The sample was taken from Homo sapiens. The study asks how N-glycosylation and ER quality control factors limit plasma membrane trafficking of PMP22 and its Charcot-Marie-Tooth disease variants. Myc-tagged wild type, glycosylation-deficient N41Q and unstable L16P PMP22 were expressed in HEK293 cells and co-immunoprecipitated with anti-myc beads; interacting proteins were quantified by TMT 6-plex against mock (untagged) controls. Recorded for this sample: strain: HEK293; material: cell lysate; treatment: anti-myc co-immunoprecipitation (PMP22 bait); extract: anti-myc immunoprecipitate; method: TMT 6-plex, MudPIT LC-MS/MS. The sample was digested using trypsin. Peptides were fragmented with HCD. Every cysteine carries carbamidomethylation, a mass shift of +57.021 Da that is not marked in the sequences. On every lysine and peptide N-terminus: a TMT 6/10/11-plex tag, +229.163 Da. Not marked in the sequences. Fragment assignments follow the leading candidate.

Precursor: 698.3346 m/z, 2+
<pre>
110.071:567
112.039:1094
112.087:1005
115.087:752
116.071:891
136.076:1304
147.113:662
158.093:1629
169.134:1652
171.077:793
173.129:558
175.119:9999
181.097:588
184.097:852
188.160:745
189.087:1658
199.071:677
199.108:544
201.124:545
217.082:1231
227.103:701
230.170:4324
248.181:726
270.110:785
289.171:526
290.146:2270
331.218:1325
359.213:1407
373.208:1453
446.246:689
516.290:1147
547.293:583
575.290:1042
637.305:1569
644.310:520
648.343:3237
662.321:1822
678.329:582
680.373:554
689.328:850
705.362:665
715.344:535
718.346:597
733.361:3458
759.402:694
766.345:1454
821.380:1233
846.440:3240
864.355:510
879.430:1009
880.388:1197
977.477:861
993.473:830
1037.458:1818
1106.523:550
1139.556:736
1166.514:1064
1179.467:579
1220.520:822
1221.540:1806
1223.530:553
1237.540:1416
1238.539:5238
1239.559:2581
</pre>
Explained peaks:
175.119	y1 +R
290.146	y2 +D
821.380	y7
1037.458	y9 +SE
359.213	b1 +E
446.246	b2 +S
575.290	b3 +E
662.321	b4 +S
733.361	b5 +A
846.440	b6 +L
977.477	b7 +M
1106.523	b8 +E
1221.540	b9 +D
158.093	y1-NH3
644.310	b4-H2O
715.344	b5-H2O
331.218	a1
547.293	a3
705.362	a5
689.328	prec-H2O++
189.087	internal SE-CO
199.071	internal SE-H2O
217.082	internal SE
112.087	immonium R-NH3
230.170	whole tag
Proposed sequence: ESESALMEDR
Probability correct: 99%
Alternative assignments: none
Modifications: only the fixed ones | Molecular formula: C53[13C]4H95N14[15N]O23S | Monoisotopic mass: 1394.6550 Da | Intensity explained: 52% | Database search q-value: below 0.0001 | Protein: Cyclin-G-associated kinase (GAK, O14976) | Position in protein: 814-823 | Taxon: Homo sapiens